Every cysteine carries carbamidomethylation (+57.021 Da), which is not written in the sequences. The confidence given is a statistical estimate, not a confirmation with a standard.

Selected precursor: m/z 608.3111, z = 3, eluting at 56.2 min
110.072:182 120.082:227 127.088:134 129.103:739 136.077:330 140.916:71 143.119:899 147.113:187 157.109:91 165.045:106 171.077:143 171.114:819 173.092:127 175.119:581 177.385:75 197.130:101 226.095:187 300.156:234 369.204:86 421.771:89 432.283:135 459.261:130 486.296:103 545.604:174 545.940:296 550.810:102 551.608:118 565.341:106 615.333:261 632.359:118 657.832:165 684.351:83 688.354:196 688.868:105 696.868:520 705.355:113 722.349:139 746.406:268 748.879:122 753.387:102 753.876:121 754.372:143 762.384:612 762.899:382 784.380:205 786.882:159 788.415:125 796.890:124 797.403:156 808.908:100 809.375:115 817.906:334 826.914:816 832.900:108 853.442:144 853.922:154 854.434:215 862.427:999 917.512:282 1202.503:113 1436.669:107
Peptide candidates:
1. VAEMYEEELRELRR, probability 0.99
Modified residues: none; Monoisotopic mass: 1821.9043 Da; Precursor mass error: +3.9 ppm; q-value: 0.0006; Neutral mass: 1821.911 Da
Peak annotations:
imm. Y: 136.077
a2: 143.119
y1-18: 157.109
b2: 171.114
y1: 175.119
b3: 300.156
y6^2: 421.771
y7^2: 486.296
y8^2: 550.810
y12^3: 551.608
y9^2: 615.333
y10-17^2: 688.354
y10^2: 696.868
y11-18^2: 753.387
y11-17^2: 753.876
y11-17^2 13C: 754.372
y11^2: 762.384
y12-18^2: 817.906
y12^2: 826.914
y13-17^2: 853.922
y13^2: 862.427

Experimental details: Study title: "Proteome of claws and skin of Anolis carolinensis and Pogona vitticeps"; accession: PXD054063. The study's record names Anolis carolinensis and Pogona vitticeps. The sample: material: back skin. Proteins were proteolysed with trypsin. The mass spectrometer used was Orbitrap Exploris 480, with HCD as the fragmentation method.